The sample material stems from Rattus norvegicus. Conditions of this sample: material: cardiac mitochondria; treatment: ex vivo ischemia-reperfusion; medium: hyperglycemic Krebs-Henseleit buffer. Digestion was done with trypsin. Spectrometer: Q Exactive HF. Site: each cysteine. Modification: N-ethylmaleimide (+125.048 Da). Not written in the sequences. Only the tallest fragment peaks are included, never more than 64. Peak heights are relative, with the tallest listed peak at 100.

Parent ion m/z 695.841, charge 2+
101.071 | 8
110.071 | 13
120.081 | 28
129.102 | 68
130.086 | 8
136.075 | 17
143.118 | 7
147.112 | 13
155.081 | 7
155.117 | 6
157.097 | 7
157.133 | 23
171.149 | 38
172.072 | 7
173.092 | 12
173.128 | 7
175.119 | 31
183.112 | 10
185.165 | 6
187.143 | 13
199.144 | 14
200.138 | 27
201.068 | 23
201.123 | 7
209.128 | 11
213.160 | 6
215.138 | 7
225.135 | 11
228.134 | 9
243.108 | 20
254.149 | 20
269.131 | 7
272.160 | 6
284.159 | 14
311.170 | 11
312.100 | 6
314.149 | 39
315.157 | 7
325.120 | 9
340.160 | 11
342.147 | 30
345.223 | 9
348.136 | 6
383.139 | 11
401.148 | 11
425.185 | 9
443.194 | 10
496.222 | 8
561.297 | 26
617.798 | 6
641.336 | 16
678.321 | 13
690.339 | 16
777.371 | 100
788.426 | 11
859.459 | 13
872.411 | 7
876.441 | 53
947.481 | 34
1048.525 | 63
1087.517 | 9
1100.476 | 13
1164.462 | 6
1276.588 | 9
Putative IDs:
  LCTAVSESEVAR picked at isotope +1 [90%]
PTMs: only the fixed ones
Molecular formula: C57H96N16O22S
Monoisotopic mass: 1388.6606 Da
Bond coverage: 9 of 11
Residues the ladder does not order: S8-E9, V10-A11
Interpreted peaks:
155.081  int(TA-H2O)
173.092  int(TA)
175.119  y1+
254.149  int(TAV-H2O)
272.160  int(TAV)
314.149  a2+
342.147  b2+
345.223  y3+
383.139  int(CTA-H2O)
401.148  int(CTA)
425.185  b3-H2O+
443.194  b3+
496.222  b4-H2O+
561.297  y5+
690.339  y6+
777.371  y7+
876.441  y8+
947.481  y9+
1048.525  y10+
1276.588  y11+